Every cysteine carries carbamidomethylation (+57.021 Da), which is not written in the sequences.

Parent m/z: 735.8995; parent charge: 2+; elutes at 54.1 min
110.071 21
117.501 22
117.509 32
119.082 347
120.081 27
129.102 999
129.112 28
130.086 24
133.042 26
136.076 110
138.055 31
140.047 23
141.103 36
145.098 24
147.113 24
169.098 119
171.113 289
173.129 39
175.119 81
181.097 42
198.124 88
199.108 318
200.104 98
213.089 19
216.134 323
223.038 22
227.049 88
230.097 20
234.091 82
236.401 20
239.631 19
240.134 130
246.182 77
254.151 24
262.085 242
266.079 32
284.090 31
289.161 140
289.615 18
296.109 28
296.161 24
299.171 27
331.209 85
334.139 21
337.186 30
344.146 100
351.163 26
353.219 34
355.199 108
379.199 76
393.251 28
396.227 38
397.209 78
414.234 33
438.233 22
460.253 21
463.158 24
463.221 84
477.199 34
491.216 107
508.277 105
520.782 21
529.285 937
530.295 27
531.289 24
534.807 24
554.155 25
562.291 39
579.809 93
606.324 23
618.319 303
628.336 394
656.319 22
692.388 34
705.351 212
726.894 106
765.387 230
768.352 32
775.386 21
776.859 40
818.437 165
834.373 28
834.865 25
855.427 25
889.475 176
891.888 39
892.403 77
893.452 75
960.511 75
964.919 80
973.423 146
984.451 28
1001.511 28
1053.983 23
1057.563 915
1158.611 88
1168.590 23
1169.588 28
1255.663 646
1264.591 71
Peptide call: SKPTPAALSSLENR (high, 99%)
PTMs: none
Elemental formula: C62H107N19O22
Share of listed intensity explained: 53%
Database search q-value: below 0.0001
Order not shown by the fragments: L11-E12
Ion assignments: 175.119 = y1; 289.161 = y2; 531.289 = y4; 618.319 = y5; 705.351 = y6; 818.437 = y7; 889.475 = y8; 960.511 = y9; 1057.563 = y10; 529.285 = y10++; 1158.611 = y11; 579.809 = y11++; 1255.663 = y12; 628.336 = y12++; 692.388 = y13++; 216.134 = b2; 414.234 = b4; 198.124 = b2-H2O; 199.108 = b2-NH3; 296.161 = b3-NH3; 396.227 = b4-H2O; 397.209 = b4-NH3; 726.894 = prec-H2O++; 141.103 = internal PA-CO; 169.098 = internal PA; 240.134 = internal PAA; 353.219 = internal PAAL; 438.233 = internal PTPAA; 129.112 = imm(R)

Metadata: The sample was obtained from Nematostella vectensis. The enzyme used for digestion was trypsin. Note that the data were acquired on Q Exactive with HCD fragmentation.